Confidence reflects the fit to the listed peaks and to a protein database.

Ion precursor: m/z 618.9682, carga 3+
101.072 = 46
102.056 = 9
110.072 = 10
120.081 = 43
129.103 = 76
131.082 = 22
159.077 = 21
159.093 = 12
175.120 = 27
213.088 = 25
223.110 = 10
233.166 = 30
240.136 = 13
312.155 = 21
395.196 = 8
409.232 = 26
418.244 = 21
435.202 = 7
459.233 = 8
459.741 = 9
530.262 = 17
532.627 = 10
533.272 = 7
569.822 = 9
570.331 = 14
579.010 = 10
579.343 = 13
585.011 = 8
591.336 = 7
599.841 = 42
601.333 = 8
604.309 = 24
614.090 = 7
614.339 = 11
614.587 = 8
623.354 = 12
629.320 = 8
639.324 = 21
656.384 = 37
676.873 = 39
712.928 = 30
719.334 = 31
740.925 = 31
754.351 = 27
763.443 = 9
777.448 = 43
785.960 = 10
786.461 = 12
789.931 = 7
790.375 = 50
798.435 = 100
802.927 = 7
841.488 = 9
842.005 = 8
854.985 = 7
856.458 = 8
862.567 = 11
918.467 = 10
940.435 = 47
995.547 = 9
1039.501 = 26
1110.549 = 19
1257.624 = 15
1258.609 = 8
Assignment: SAQPDVFAVWDTEPHR
Assignment confidence: near certain
PTMs: none
Calculated mass: 1853.8697 Da
Explained intensity: 31%
Cleavages seen: 8 of 15
Residues whose order the peaks leave open: S1-A2, Q3-F7, T12-E13, P14-H15
Fragment assignments:
imm(Q) 101.07
imm(E) 102.06
imm(H) 110.07
imm(F) 120.08
a2 131.08
b2 159.08
imm(W) 159.09
y1 175.12
int. PDV 312.16
y3 409.23
int. PDVFA 530.26
y5 639.32
y6 754.35
y7 940.44
y8 1039.50
y9 1110.55
Likely co-fragmented peptide: RYDVQRVPALILEKADADSGVR (4+, m/z 618.59): y4 418.24, b3 435.20, y5 533.27, y6 604.31, y7 719.33, y8 790.38, y9 918.47

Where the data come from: Origin (species): Acididesulfobacillus acetoxydans. Recorded for this sample: strain: DSM 29876; material: cells; medium: anoxic basal medium with glycerol and yeast extract; time: mid-exponential phase; treatment: nitrate as electron acceptor (20 mM nitrate). Proteins were subjected to digestion with trypsin. Mass spectrometer Orbitrap Exploris 480, fragmentation HCD.